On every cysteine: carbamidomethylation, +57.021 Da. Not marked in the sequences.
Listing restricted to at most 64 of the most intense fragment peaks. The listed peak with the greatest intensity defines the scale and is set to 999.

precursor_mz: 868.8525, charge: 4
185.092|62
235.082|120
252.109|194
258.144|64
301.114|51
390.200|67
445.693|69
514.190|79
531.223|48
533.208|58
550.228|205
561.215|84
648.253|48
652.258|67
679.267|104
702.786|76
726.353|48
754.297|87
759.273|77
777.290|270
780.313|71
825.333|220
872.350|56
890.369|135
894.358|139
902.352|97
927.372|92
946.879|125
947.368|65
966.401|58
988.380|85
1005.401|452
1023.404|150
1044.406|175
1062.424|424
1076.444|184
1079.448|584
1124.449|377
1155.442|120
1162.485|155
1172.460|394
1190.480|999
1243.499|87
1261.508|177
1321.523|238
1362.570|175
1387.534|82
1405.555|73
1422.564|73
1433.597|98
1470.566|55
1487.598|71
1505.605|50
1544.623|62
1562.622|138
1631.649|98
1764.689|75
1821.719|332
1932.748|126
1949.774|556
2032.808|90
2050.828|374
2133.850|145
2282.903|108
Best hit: NHGDHSELDGQMTTGAGDSEATHTENTECNEK
Certainty: good
Modifications: only the fixed ones | Formula: C134H206N44O61S2 | Calculated mass: 3471.3811 Da | Precursor mass error: -0.1 ppm | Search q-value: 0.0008 | Observed mass: 3471.381 Da | Residues the ladder does not order: N1-H2, G3-H5, N30-K32
Peaks accounted for: 390.200 y3 | 550.228 y4 | 679.267 y5 | 780.313 y6 | 894.358 y7 | 1023.404 y8 | 1124.449 y9 | 1261.508 y10 | 1362.570 y11 | 1433.597 y12 | 1562.622 y13 | 825.333 y14++ | 1764.689 y15 | 1821.719 y16 | 946.879 y17++ | 1949.774 y18 | 2050.828 y19 | 1076.444 y20++ | 2282.903 y21 | 252.109 b2 | 561.215 b5 | 648.253 b6 | 777.290 b7 | 890.369 b8 | 445.693 b8++ | 1005.401 b9 | 1062.424 b10 | 1190.480 b11 | 1321.523 b12 | 1422.564 b13 | 258.144 y2-H2O | 533.208 y4-NH3 | 1243.499 y10-H2O | 1544.623 y13-H2O | 1631.649 y14-H2O | 902.352 y16-H2O++ | 1932.748 y18-NH3 | 966.401 y18-H2O++ | 2032.808 y19-H2O | 2133.850 y20-H2O | 235.082 b2-NH3 | 759.273 b7-H2O | 872.350 b8-H2O | 988.380 b9-NH3 | 1044.406 b10-H2O | 1172.460 b11-H2O | 652.258 b12-H2O++ | 1405.555 b13-NH3 | 702.786 b13-H2O++ | 1505.605 b14-H2O | 947.368 b19-NH3++ | 1162.485 a11 | 301.114 internal DGQ

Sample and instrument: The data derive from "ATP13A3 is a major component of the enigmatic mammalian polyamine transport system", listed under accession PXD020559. The sample material stems from Cricetulus griseus. The study asks why mutant Chinese hamster ovary cells (CHO-MG) take up less polyamine and resist the polyamine synthesis inhibitor MGBG. Label-free membrane proteomics compared four biological replicates each of wild-type CHO and CHO-MG cells, alongside genome sequencing and knockdown or complementation of ATP13A3. The sample: strain: CHO cells; material: cells; extract: membrane fraction. Enzyme used for proteolysis: trypsin. Analysis was carried out on Q Exactive HF. Charge deconvolution was applied to those fragments whose charge was readable.